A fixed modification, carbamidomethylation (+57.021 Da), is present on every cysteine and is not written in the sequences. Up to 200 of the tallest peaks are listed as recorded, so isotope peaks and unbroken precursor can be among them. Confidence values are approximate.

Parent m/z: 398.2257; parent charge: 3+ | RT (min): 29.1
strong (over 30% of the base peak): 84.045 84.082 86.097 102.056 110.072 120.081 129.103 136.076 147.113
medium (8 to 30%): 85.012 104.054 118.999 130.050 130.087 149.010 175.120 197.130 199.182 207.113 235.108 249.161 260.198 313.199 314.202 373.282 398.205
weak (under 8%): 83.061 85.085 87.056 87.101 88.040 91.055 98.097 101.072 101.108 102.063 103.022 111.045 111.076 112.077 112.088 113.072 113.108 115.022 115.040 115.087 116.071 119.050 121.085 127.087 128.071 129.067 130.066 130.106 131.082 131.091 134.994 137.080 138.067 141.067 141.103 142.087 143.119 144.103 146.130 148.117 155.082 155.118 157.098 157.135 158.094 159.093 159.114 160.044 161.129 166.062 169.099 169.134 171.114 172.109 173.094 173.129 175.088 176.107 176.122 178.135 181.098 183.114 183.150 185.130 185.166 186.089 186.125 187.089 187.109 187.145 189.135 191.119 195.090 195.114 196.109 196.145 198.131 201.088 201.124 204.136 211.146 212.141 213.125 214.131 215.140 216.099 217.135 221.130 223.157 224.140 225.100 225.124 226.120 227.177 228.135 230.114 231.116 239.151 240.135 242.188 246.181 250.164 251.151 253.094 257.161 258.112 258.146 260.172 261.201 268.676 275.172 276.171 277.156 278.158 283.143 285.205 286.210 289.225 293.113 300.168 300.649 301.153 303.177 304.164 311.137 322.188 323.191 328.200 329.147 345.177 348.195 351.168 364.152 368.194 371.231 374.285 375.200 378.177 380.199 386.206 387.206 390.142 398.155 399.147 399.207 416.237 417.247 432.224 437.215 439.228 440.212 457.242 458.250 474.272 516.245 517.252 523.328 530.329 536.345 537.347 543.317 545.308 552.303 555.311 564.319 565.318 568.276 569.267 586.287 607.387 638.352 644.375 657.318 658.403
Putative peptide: KQEAEAYLIK (99%)
Chemical formula: C54H89N13O17
Monoisotopic mass: 1191.6499 Da
Share of listed intensity explained: 50%
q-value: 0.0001
Measured neutral mass: 1191.655 Da
Order not fixed by the main ion series: K1-Q2
Peak labels: 84.045 is immonium E-H2O; 84.082 is immonium K-NH3; 85.085 is immonium K-NH3 isotope; 86.097 is immonium L/I; 87.101 is immonium L/I isotope; 101.072 is immonium Q; 101.108 is a1; 102.056 is immonium E; 120.081 is b2-H2O++; 129.103 is y1-H2O; 130.087 is y1-NH3; 131.091 is y1-NH3 isotope; 136.076 is immonium Y; 137.080 is immonium Y isotope; 147.113 is y1; 148.117 is y1 isotope; 187.145 is y3++; 239.151 is b2-H2O; 240.135 is b2-NH3; 242.188 is y2-H2O; 257.161 is b2; 260.198 is y2; 261.201 is y2 isotope; 268.676 is y4++; 311.137 is internal QEA-H2O; 329.147 is internal QEA; 348.195 is internal AYL; 364.152 is internal EAY; 368.194 is b3-H2O; 373.282 is y3; 374.285 is y3 isotope; 386.206 is b3; 387.206 is b3 isotope; 439.228 is b4-H2O; 440.212 is b4-NH3; 457.242 is b4; 458.250 is b4 isotope; 536.345 is y4; 537.347 is y4 isotope; 568.276 is b5-H2O; 569.267 is b5-NH3; 586.287 is b5; 607.387 is y5; 657.318 is b6

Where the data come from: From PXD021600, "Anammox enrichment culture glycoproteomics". Organisms in this study: Candidatus Kuenenia stuttgartensis and Candidatus Brocadia sapporoensis. Sample conditions: material: enrichment culture biomass. Proteins were cut into peptides with trypsin. Acquisition details: instrument Q Exactive, fragmentation HCD.